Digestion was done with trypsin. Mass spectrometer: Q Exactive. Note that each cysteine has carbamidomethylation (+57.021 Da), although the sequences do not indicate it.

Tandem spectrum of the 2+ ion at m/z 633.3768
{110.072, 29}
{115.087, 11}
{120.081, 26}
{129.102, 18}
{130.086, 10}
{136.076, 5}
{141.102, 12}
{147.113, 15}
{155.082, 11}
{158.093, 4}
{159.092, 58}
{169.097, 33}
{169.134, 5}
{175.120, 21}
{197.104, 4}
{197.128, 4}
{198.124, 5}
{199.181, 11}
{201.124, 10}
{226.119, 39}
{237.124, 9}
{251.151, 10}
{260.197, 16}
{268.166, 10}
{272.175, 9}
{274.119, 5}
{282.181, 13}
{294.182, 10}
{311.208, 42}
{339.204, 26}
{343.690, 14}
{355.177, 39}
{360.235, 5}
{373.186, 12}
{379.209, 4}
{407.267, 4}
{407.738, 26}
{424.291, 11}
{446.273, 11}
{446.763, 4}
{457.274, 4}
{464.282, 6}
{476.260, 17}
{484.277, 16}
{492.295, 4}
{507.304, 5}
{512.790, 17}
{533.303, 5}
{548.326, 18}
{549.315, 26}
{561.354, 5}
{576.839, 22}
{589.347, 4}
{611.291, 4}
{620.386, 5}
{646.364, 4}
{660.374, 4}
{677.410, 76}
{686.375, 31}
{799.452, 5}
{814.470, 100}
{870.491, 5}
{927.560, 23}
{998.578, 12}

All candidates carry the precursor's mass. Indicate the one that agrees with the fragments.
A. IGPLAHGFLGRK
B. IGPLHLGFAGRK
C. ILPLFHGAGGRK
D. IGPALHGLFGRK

Chosen: D (IGPALHGLFGRK). Matched b and y fragment ions: 13 for A, 6 for B, 3 for C and 15 for D.

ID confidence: 0.99
Peak identities: 110.07: imm. H, 120.08: imm. F, 129.10: y1-H2O+, 130.09: y1-NH3+, 141.10: int(PA-CO), 147.11: y1+, 155.08: int(GP), 169.10: int(PA), 226.12: int(GPA), 251.15: int(LH), 268.17: b3+, 282.18: int(PAL), 311.21: a4+, 339.20: b4+, 360.24: y3+, 379.21: int(ALHG), 407.74: y7++, 464.28: y8++, 476.26: int(PALHG), 507.30: y4+, 548.33: y10++, 561.35: a6+, 576.84: y11++, 589.35: b6+, 620.39: y5+, 646.36: b7+, 677.41: y6+, 814.47: y7+, 927.56: y8+